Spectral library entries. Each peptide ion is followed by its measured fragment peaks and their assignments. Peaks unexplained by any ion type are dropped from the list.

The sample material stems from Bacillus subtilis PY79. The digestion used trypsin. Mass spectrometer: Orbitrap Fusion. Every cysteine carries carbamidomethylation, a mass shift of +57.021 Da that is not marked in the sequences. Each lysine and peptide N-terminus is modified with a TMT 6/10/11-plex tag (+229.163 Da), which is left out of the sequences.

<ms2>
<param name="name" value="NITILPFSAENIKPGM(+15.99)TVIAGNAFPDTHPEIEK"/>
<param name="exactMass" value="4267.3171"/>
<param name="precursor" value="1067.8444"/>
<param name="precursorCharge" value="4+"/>
<moz>110.0716 120.0811 213.0877 227.1033 230.1709 239.1146 243.1096 314.1501 316.2194 332.1615 344.2142 376.2770 429.3036 451.1952 457.2988 505.3203 532.2421 540.3363 558.3467 618.4047 643.4362 646.2849 653.4209 671.4316 747.4474 756.5210 784.5156 844.5006 881.5730 963.5488 981.5601 1028.6324 1082.6075 1197.6329 1294.6875 1315.7468 1429.7935 1441.7533 1542.8756 1872.1404 1883.1156 1900.1359 2238.2993 2302.3110 2450.4480 2692.5496 2763.5776</moz>
<i>8.9 2.7 2.5 3.0 23.6 4.6 2.4 3.4 2.1 2.7 11.5 10.6 6.1 4.6 11.1 10.0 2.7 3.9 22.0 12.0 6.0 2.7 7.2 33.5 7.1 2.9 54.4 100.0 2.8 7.0 8.9 4.3 10.5 2.8 30.2 2.2 4.4 4.3 4.9 9.0 4.9 51.2 4.9 3.9 5.4 2.7 3.2</i>
<ion>"imm. H" "imm. F" "internal PD" "internal PE" "whole tag" "internal TH" "internal AGN" "internal PFS-H2O" "a1" "internal PFS" "b1" "y1" "a2" "internal PDTH" "b2" "y2" "internal PFSAE" "b3-H2O" "b3" "y3" "a4" "internal PFSAEN" "b4-H2O" "b4" "y4" "a5" "b5" "y5" "b6" "y6-H2O" "y6" "b7" "y7" "y8" "y9" "b10" "b11" "y10" "b12" "a13" "b13-NH3" "b13" "b17-CH4SO" "b17" "b19-CH4SO" "b22-CH4SO" "b23-CH4SO"</ion>
</ms2>
Probability correct: 90%

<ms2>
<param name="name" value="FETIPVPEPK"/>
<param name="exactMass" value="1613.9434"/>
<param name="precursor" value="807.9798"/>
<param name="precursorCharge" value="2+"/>
<moz>120.0811 169.1340 197.1290 199.1083 227.1034 230.1708 349.2448 376.2769 377.2398 473.3300 478.2875 506.2827 579.3360 584.3625 589.3202 602.3729 607.3309 692.4203 699.4258 702.4047 720.4152 798.4939 817.4683 888.5408 895.5472 916.5356 1142.6345 1614.9513</moz>
<i>2.6 4.6 4.0 2.1 4.5 56.3 9.8 14.4 14.6 100.0 10.6 41.5 18.0 4.0 14.6 3.6 66.6 19.1 57.0 10.5 33.3 3.2 7.9 3.6 15.1 10.7 1.5 10.5</i>
<ion>"imm. F" "internal PV-CO" "internal PV" "internal PE-CO" "internal PE" "whole tag" "a1" "y1" "b1" "y2" "a2" "b2" "a3" "y3-H2O" "b3-H2O" "y3" "b3" "a4" "y4" "b4-H2O" "b4" "y5" "b5" "a6" "y6" "b6" "b8" "parent"</ion>
</ms2>
Probability correct: 99%

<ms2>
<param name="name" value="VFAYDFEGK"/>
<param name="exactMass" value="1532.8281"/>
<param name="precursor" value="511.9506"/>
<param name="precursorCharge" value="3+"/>
<moz>102.0552 120.0811 136.0760 217.1528 230.1708 235.1083 279.0985 301.2447 329.2397 376.2769 433.2986 448.3138 476.3087 519.3511 529.3369 544.3312 547.3461 562.3419 682.4142 709.4102 710.4103 824.4359 825.4370 944.5102 972.5052</moz>
<i>5.9 65.1 32.8 3.2 47.4 9.8 4.3 10.9 25.6 34.1 90.1 4.1 36.8 9.6 4.0 14.3 62.9 34.2 6.7 7.5 18.0 3.8 100.0 3.8 4.0</i>
<ion>"imm. E" "imm. F" "imm. Y" "y2++" "whole tag" "internal AY" "internal YD" "a1" "b1" "y1" "y2" "a2" "b2" "a3" "b3-H2O" "y3-H2O" "b3" "y3" "a4" "y4" "b4" "y5" "b5" "a6" "b6"</ion>
</ms2>
Probability correct: 99%